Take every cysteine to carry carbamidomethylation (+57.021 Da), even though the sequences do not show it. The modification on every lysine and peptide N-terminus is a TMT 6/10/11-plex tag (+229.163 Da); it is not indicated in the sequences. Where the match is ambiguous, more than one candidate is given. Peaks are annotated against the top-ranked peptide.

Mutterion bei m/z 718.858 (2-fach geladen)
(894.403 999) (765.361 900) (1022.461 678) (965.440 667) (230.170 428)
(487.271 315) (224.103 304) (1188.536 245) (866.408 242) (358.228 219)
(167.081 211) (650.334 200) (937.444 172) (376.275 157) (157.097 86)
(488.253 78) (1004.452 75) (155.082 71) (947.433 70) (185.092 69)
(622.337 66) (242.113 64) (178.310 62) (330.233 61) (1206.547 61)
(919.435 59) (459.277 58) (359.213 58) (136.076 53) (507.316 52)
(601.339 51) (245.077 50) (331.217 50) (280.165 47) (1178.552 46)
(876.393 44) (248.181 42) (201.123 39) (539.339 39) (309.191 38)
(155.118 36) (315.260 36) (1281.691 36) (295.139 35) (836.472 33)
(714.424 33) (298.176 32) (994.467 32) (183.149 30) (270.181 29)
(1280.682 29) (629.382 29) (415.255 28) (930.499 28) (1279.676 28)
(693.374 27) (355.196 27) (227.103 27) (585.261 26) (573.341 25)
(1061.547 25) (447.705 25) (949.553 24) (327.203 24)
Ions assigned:
| m/z | ion |
|---|---|
| 415.26 | y4 |
| 358.23 | b1 |
| 487.27 | b2 |
| 650.33 | b3 |
| 765.36 | b4 |
| 894.40 | b5 |
| 965.44 | b6 |
| 1022.46 | b7 |
| 1206.55 | b9 |
| 876.39 | b5-H2O |
| 947.43 | b6-H2O |
| 1004.45 | b7-H2O |
| 1188.54 | b9-H2O |
| 330.23 | a1 |
| 459.28 | a2 |
| 622.34 | a3 |
| 866.41 | a5 |
| 937.44 | a6 |
| 994.47 | a7 |
| 1178.55 | a9 |
| 155.08 | GP internal |
| 157.10 | PS-CO internal |
| 167.08 | PS-H2O internal |
| 185.09 | PS internal |
| 201.12 | SI internal |
| 224.10 | GPS-H2O internal |
| 242.11 | GPS internal |
| 245.08 | DE internal |
| 280.17 | PSI-H2O internal |
| 298.18 | PSI internal |
| 355.20 | GPSI internal |
| 136.08 | immonium Y |
| 230.17 | whole tag |
Hits: {"QEYDEAGPSIV": "99%"}
Modifications: only the fixed ones; Calculated monoisotopic mass: 1435.7034 Da; Intensity explained: 84%; Bond coverage: 8 of 10; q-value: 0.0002; Neutral mass: 1435.701 Da; Residues the ladder does not order: P8-S9, I10-V11

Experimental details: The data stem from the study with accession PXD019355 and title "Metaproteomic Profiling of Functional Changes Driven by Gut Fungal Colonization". The sample originates from Mus musculus. Sample details: material: jejunal tissue. Proteolysis was carried out with trypsin. The mass spectrometer used was Orbitrap Fusion Lumos, with HCD as the fragmentation method.